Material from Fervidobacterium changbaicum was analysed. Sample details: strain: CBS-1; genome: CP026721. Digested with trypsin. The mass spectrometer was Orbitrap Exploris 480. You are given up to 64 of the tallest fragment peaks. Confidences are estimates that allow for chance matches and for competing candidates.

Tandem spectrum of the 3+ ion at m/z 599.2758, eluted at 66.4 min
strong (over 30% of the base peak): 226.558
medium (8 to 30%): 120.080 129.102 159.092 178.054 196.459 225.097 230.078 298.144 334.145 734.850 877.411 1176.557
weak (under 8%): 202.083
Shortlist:
1. NDGSVFGEIDIDSHYK (60%)
Precursor neutral mass: 1794.806 Da
Fragment ions: 120.08 [Imm-F]; 129.10 [y1-H2O+]; 202.08 [a2+]; 230.08 [b2+]; 877.41 [y7+]; 1176.56 [y10+]